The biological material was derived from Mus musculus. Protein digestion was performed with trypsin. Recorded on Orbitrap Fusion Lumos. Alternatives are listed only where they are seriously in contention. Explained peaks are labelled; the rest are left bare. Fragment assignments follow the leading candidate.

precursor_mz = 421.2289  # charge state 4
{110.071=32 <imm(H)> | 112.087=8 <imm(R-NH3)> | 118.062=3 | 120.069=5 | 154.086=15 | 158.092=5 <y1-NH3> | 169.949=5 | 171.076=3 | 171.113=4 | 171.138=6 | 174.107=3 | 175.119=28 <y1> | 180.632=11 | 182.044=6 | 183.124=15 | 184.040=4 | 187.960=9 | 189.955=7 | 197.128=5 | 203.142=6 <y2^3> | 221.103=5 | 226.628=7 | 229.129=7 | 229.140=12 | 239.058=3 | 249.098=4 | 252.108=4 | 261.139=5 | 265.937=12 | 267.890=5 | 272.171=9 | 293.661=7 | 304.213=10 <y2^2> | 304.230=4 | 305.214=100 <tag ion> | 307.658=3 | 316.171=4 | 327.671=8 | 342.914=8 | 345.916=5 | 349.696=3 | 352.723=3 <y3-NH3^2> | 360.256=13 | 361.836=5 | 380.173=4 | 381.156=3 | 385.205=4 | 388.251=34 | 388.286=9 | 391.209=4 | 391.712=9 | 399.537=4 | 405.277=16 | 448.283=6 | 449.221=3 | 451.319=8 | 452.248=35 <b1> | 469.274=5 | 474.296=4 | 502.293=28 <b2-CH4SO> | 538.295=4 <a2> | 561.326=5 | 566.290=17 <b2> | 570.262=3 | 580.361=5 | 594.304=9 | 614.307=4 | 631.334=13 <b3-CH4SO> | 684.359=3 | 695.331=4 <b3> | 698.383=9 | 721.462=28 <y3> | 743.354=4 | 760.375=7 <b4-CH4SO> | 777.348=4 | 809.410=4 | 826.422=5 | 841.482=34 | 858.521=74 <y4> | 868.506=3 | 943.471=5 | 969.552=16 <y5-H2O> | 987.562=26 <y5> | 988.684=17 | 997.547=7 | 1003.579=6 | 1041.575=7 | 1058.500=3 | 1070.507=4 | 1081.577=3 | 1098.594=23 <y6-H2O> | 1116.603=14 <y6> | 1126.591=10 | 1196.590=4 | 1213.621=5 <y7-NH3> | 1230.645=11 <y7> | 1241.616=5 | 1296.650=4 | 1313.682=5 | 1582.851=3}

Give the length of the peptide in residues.
8 residues long.

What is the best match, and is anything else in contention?
[TMTpro]-M[Oxidation]NEEHNK[TMTpro]R
Posterior probability: 99%

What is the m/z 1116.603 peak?
The peak at m/z 1116.603 belongs to y6, i.e. the last 6 residues (EEHNKR), charge 1+.

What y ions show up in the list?
y1, y2, y3, y4, y5, y6 and y7.

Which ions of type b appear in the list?
b1, b2 and b3.